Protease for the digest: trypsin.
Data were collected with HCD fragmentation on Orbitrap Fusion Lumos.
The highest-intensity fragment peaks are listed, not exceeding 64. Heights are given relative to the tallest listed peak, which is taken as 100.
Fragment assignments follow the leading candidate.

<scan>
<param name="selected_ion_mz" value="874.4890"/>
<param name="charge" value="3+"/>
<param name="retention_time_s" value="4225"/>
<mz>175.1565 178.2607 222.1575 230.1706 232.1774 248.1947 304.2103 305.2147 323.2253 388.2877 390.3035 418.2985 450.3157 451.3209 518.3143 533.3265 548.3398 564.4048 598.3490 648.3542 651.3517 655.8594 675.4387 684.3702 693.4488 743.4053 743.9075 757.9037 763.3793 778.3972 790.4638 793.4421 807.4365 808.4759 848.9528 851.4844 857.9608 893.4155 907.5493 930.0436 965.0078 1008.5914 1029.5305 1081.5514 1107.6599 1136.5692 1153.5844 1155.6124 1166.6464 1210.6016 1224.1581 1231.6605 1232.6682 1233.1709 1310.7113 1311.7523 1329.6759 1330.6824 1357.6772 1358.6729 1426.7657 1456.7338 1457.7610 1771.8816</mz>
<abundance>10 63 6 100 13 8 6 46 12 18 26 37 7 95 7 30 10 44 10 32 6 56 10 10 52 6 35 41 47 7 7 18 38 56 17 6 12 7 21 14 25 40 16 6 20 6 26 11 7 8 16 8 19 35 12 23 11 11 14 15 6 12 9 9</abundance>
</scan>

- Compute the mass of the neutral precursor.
  The neutral mass is 2620.445 Da, from (m/z − 1.00728) × 3.

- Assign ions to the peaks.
  y1: 451.3209
y2: 564.4048
y3: 693.4488
y4: 808.4759
y5: 907.5493
y6: 1008.5914
y7: 1107.6599
y9: 1311.7523
y10: 1426.7657
y11++: 930.0436
b1: 418.2985
b2: 533.3265
b3: 648.3542
b4: 763.3793
b5++: 598.3490
b6: 1310.7113
b6++: 655.8594
b7++: 684.3702
b8++: 757.9037
b9++: 807.4365
b10++: 857.9608
b12++: 965.0078
b13++: 1029.5305
y3-H2O: 675.4387
y4-H2O: 790.4638
b10-H2O++: 848.9528
a1: 390.3035
int(DK[+304.2071]): 548.3398
int(DDDK[+304.2071]): 778.3972
intact tag: 305.2147

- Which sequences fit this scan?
  [+304.2071]-IDDDK[+304.2071]DGFVTVDELK[+304.2071] (firm, 99%)

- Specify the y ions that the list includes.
  y1, y2, y3, y4, y5, y6, y7, y9, y10 and y11.

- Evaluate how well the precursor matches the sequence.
  Taking 874.4879 as the calculated m/z, the error equals +1.3 ppm.

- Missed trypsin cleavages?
  The chain stayed uncut after K5, which makes 1.